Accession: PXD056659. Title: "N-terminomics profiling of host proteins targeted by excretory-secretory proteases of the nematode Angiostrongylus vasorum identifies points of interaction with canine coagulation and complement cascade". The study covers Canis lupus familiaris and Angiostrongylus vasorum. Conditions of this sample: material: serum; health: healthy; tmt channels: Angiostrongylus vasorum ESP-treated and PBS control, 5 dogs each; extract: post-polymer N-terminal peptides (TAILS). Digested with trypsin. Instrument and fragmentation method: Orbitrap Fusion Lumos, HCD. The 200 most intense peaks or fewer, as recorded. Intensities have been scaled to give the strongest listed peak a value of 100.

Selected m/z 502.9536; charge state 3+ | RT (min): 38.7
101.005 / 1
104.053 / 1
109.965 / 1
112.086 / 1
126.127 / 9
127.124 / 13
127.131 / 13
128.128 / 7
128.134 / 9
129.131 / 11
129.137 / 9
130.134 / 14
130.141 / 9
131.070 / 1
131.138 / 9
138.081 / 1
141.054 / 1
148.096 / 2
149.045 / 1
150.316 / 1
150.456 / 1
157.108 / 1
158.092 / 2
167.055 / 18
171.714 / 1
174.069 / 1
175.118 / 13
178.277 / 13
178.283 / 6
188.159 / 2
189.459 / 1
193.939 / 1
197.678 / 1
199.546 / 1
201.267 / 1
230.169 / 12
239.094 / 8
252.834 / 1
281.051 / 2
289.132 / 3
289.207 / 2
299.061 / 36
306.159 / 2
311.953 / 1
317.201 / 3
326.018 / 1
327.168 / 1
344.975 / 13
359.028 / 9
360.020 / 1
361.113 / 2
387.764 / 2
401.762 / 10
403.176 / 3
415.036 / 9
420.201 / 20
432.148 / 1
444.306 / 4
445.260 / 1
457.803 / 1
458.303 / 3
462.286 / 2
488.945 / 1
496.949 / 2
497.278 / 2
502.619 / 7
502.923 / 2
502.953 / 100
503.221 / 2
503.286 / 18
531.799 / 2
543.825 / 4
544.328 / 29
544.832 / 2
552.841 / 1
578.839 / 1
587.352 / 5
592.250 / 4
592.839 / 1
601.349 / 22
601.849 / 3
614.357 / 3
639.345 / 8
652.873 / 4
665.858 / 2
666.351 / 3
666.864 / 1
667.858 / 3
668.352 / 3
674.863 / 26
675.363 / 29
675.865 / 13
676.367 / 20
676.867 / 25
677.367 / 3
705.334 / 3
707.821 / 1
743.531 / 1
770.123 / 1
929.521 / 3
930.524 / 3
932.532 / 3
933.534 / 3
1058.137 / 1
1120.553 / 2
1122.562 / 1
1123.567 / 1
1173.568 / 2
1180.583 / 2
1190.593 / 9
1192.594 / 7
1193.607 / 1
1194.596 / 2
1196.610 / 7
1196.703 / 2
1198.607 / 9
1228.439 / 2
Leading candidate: [TMT6plex]-SQK[TMT6plex]IGDNMR
Confidence in the match: firm
Competing matches: none close
Formula: C57[13C]8H113N17[15N]2O19S
Error: -0.0 ppm
Explained intensity: 49%
Bond coverage: 7 of 8
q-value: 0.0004
Neutral mass: 1505.839 Da
Cleavage: one end was not made by the enzyme
Peak labels: 104.053 -> imm. M; 112.086 -> imm. R-NH3; 126.127 -> reporter; 127.124 -> reporter; 127.131 -> reporter; 128.128 -> reporter; 128.134 -> reporter; 129.131 -> reporter; 129.137 -> reporter; 130.134 -> reporter; 130.141 -> reporter; 131.138 -> reporter; 157.108 -> y(1)-H2O; 158.092 -> y(1)-NH3; 175.118 -> y(1); 230.169 -> tag ion; 289.132 -> y(2)-NH3; 289.207 -> a(1); 306.159 -> y(2); 317.201 -> b(1); 401.762 -> b(3) 2+; 403.176 -> y(3)-NH3; 420.201 -> y(3); 445.260 -> b(2); 458.303 -> b(4) 2+; 496.949 -> precursor-H2O 3+; 502.953 -> precursor 3+; 503.286 -> precursor 3+ iso1; 531.799 -> y(7) 2+; 544.328 -> b(6) 2+; 544.832 -> b(6) 2+ iso1; 592.250 -> y(5); 592.839 -> b(7)-NH3 2+; 601.349 -> b(7) 2+; 601.849 -> b(7) 2+ iso1; 705.334 -> y(6)